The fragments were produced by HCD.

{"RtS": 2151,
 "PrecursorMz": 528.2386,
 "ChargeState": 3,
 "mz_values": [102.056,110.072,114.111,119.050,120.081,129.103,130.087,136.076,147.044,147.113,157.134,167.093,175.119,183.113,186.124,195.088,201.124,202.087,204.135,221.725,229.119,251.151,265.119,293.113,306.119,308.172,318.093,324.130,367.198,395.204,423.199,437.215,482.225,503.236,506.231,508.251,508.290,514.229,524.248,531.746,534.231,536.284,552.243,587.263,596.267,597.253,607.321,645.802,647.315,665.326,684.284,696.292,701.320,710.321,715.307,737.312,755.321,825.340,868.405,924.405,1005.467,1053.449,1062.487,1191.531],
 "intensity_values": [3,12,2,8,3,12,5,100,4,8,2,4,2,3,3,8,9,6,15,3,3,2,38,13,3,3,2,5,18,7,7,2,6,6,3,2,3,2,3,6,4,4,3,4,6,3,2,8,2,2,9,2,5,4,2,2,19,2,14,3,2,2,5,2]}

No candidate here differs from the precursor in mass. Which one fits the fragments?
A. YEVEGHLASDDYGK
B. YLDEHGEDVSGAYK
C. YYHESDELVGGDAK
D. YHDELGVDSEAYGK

Choose A, YEVEGHLASDDYGK.

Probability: 0.99
Peak annotations:
- y_1, 147.113
- y_2, 204.135
- y_3, 367.198
- y_4, 482.225
- y_5, 597.253
- y_6, 684.284
- y_7, 755.321
- y_8, 868.405
- y_9, 1005.467
- y_9(2+), 503.236
- y_10, 1062.487
- y_10(2+), 531.746
- y_11, 1191.531
- y_11(2+), 596.267
- y_12(2+), 645.802
- y_13(2+), 710.321
- b_2, 293.113
- b_6, 715.307
- y_1-H2O, 129.103
- y_1-NH3, 130.087
- y_2-H2O, 186.124
- y_7-H2O, 737.312
- y_11-H2O(2+), 587.263
- y_13-H2O(2+), 701.320
- a_2, 265.119
- internal GH-CO, 167.093
- internal GH, 195.088
- internal EV-CO, 201.124
- internal EV, 229.119
- internal HL, 251.151
- internal EGH-H2O, 306.119
- internal GHL, 308.172
- internal SDD, 318.093
- internal EGH, 324.130
- internal VEGH, 423.199
- internal EGHL, 437.215
- imm E, 102.056
- imm H, 110.072
- imm Y, 136.076